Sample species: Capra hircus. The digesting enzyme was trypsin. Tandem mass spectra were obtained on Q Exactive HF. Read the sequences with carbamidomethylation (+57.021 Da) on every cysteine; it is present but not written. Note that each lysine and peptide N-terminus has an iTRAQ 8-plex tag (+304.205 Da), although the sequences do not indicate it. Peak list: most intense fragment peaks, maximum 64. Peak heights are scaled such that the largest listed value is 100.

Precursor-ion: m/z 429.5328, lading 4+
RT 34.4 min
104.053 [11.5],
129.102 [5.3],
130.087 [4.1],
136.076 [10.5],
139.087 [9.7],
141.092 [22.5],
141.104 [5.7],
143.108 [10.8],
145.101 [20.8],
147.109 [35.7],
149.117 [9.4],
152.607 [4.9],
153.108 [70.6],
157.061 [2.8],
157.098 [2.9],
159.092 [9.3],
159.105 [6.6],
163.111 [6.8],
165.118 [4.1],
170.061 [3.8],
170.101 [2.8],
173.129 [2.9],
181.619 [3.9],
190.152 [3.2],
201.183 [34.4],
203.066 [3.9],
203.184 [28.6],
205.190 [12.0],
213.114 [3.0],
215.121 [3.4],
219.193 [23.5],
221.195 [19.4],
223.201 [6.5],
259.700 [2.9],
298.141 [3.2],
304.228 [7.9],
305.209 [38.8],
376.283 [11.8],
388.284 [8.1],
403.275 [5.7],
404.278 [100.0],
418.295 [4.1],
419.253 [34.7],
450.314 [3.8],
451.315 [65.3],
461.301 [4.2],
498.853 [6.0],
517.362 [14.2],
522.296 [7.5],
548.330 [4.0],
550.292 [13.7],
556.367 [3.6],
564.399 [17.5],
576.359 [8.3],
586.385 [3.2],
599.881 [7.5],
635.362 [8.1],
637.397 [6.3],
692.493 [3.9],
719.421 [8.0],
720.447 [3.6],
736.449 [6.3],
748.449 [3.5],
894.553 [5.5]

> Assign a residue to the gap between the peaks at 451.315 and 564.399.
The step is 113.084; leucine or isoleucine (L/I) has residue mass 113.084 and matches it.

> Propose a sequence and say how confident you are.
VLSDKLK (0.99)

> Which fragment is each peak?
451.315 y(1), 564.399 y(2), 498.853 y(3)(2+), 556.367 y(4)(2+), 599.881 y(5)(2+), 404.278 b(1), 517.362 b(2), 719.421 b(4), 576.359 b(5)(2+), 586.385 b(3)-H2O, 376.283 a(1), 635.362 int. SDK, 748.449 int. LSDK, 305.209 cleaved tag